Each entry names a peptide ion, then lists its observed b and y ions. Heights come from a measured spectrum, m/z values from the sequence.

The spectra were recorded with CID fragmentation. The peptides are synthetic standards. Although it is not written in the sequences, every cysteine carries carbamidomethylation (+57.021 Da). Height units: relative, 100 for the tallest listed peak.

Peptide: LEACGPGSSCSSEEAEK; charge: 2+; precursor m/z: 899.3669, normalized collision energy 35
276.155=1% = y2, 314.171=4% = b3, 347.193=6% = y3, 470.190=1% = y8²⁺, 474.202=8% = b4, 476.235=8% = y4, 531.223=7% = b5, 557.222=1% = y10²⁺, 605.278=6% = y5, 628.276=1% = b6,
634.259=16% = y12²⁺, 662.770=25% = y13²⁺, 685.297=4% = b7, 692.310=9% = y6, 742.785=60% = y14²⁺, 772.329=9% = b8, 778.304=100% = y15²⁺, 779.342=17% = y7, 842.825=3% = y16²⁺, 859.361=4% = b9,
939.372=18% = y8, 1019.392=4% = b10, 1026.404=45% = y9, 1106.424=3% = b11, 1113.436=19% = y10, 1170.458=7% = y11, 1193.456=2% = b12, 1267.511=60% = y12, 1322.499=4% = b13, 1324.532=60% = y13,
1451.541=6% = b14, 1484.563=6% = y14, 1522.578=5% = b15, 1555.600=5% = y15, 1651.621=6% = b16, 1684.642=1% = y16

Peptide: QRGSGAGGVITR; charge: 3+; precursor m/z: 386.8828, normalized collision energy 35
143.087=4% = b2²⁺, 171.598=1% = b3²⁺, 175.119=100% = y1, 195.129=22% = y3²⁺, 215.114=12% = b4²⁺, 243.625=2% = b5²⁺, 244.663=39% = y4²⁺, 273.174=30% = y5²⁺, 276.167=88% = y2, 279.143=22% = b6²⁺,
285.167=10% = b2, 301.685=58% = y6²⁺, 307.654=31% = b7²⁺, 336.165=45% = b8²⁺, 337.203=10% = y7²⁺, 342.188=7% = b3, 365.714=6% = y8²⁺, 389.251=4% = y3, 409.230=2% = y9²⁺, 429.220=11% = b4,
437.741=4% = y10²⁺, 442.241=76% = b10²⁺, 486.242=9% = b5, 488.319=37% = y4, 492.765=17% = b11²⁺, 515.791=7% = y11²⁺, 545.341=35% = y5, 557.279=52% = b6, 602.362=33% = y6, 614.300=24% = b7,
671.322=72% = b8, 673.399=10% = y7, 730.421=1% = y8, 770.390=21% = b9, 817.453=1% = y9

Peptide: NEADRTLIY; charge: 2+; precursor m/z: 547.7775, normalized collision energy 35
182.081=26% = y1, 244.093=12% = b2, 293.633=1% = b5²⁺, 295.165=28% = y2, 315.130=4% = b3, 333.203=1% = y5²⁺, 344.156=1% = b6²⁺, 390.716=1% = y6²⁺, 400.698=15% = b7²⁺, 408.249=2% = y3,
426.235=1% = y7²⁺, 430.157=3% = b4, 457.241=100% = b8²⁺, 490.756=1% = y8²⁺, 509.297=3% = y4, 586.258=5% = b5, 665.398=3% = y5, 687.306=4% = b6, 780.425=9% = y6, 800.390=62% = b7,
851.462=29% = y7, 913.474=79% = b8, 980.505=1% = y8

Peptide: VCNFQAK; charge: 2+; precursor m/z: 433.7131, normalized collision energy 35
147.113=6% = y1, 218.150=5% = y2, 247.142=1% = y4²⁺, 260.106=27% = b2, 304.164=2% = y5²⁺, 346.208=4% = y3, 374.149=3% = b3, 384.179=26% = y6²⁺, 493.277=11% = y4, 521.218=2% = b4,
607.320=100% = y5, 649.276=2% = b5, 720.313=8% = b6, 767.350=19% = y6

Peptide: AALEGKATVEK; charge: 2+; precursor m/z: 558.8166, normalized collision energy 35
256.166=11% = b3, 276.155=7% = y2, 338.205=1% = y6²⁺, 366.716=5% = y7²⁺, 371.708=1% = b8²⁺, 375.224=5% = y3, 385.208=6% = b4, 421.243=1% = b9²⁺, 431.237=10% = y8²⁺, 442.230=2% = b5,
476.271=10% = y4, 485.764=2% = b10²⁺, 487.779=100% = y9²⁺, 523.298=30% = y10²⁺, 547.309=21% = y5, 570.325=3% = b6, 641.362=6% = b7, 675.404=9% = y6, 732.425=67% = y7, 742.409=3% = b8,
841.478=9% = b9, 861.468=38% = y8, 970.520=13% = b10, 974.552=11% = y9, 1045.589=1% = y10

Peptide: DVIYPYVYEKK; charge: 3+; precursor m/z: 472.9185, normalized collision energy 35
147.113=1% = y1, 215.103=17% = b2, 275.208=1% = y2, 284.160=1% = y4²⁺, 328.187=3% = b3, 463.753=6% = y7²⁺, 491.250=1% = b4, 545.284=30% = y8²⁺, 567.314=1% = y4, 588.303=1% = b5,
601.826=100% = y9²⁺, 635.821=1% = b10²⁺, 651.361=1% = y10²⁺, 666.382=1% = y5, 751.366=1% = b6, 829.445=1% = y6, 850.435=1% = b7, 926.498=1% = y7, 1142.540=1% = b9